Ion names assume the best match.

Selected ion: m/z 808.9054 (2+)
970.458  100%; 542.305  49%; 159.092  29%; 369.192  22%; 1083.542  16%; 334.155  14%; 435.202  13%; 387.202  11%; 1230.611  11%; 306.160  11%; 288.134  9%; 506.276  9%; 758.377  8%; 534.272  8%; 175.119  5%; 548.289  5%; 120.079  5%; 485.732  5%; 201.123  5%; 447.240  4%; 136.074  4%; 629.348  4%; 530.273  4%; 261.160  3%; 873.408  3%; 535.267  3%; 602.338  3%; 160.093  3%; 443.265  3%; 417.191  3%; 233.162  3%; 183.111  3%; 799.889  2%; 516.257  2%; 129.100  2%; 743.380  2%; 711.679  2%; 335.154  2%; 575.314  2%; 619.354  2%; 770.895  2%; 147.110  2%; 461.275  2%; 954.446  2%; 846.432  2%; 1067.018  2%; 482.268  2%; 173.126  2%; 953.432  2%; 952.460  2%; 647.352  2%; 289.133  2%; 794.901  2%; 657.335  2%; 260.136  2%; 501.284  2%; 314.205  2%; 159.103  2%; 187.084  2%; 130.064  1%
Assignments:
- 970.458: y9
- 542.305: y5
- 159.092: W immonium
- 369.192: b3-H2O
- 1083.542: y10
- 334.155: int WF
- 435.202: int TWF
- 387.202: b3
- 1230.611: y11
- 306.160: int WF-CO
- 288.134: int TW
- 506.276: a4
- 758.377: y7
- 534.272: b4
- 175.119: y1
- 548.289: int TWFL
- 120.079: F immonium
- 485.732: y9²⁺
- 201.123: b2
- 447.240: int WFL
- 629.348: b5-H2O
- 261.160: int FL
- 873.408: y8
- 160.093: W immonium iso1
- 417.191: int TWF-H2O
- 233.162: int FL-CO
- 183.111: b2-H2O
- 516.257: b4-H2O
- 173.126: a2
- 953.432: y9-NH3
- 647.352: b5
- 657.335: y6
Candidate: VTWFLPDTDPQAAR
Match probability: 99%
Competing matches: none in contention
PTMs: none; Molecular formula: C74H109N19O22; Theoretical neutral mass: 1615.7995 Da; Precursor error: -2.0 ppm; Share of listed intensity explained: 86%; Bond coverage: 9 of 13; Organism: Paracoccus denitrificans; Residues whose order the peaks leave open: V1-T2, P10-A13

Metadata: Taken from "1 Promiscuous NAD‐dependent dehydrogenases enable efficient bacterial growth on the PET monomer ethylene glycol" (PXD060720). Organism(s): Paracoccus denitrificans SD1. Experimental condition: material: cells. Enzyme: trypsin. For these measurements the instrument was Orbitrap Exploris 480 and fragmentation was done by HCD.